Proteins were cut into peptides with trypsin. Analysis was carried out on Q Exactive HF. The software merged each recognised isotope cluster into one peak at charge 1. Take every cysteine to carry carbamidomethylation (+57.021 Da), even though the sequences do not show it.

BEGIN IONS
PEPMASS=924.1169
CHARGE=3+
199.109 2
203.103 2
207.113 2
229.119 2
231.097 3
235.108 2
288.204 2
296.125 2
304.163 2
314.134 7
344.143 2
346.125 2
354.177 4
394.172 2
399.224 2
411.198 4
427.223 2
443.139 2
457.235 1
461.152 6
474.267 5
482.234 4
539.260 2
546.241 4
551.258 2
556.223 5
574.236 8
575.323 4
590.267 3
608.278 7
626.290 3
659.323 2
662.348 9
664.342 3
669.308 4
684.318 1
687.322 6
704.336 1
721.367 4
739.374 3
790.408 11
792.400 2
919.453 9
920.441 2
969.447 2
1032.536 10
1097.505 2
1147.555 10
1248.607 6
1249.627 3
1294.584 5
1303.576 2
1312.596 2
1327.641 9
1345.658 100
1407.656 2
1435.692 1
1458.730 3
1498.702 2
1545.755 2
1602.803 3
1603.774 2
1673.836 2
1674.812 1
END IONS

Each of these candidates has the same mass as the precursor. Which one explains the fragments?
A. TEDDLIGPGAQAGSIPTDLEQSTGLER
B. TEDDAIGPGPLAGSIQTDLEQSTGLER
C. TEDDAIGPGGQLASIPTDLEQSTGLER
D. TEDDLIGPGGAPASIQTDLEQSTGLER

TEDDLIGPGAQAGSIPTDLEQSTGLER, choice A.

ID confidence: high
Fragment ions: 1345.658 y12; 790.408 y7; 1032.536 y9; 1147.555 y10; 919.453 y8; 1327.641 y12-H2O; 662.348 y6; 574.236 b5; 314.134 int(PTD); 1248.607 y11; 687.322 b6; 461.152 b4; 556.223 b5-H2O; 474.267 y4; 1294.584 b14-H2O; 721.367 y13-NH3++; 354.177 int(PGAQ); 482.234 int(PGAQAG); 669.308 b6-H2O; 575.323 y5; 546.241 a5; 1602.803 y15; 231.097 b2; 1458.730 y13; 344.143 int(DDL); 443.139 b4-H2O; 969.447 b10; 1673.836 y16; 346.125 b3; 659.323 a6; 203.103 a2; 296.125 int(PTD-H2O); 399.224 int(DLIG); 1312.596 b14; 1545.755 y14; 1097.505 b11; 304.163 y2; 1407.656 b15-H2O; 199.109 int(PT); 229.119 int(DL); 457.235 y4-NH3; 684.318 int(PTDLEQ)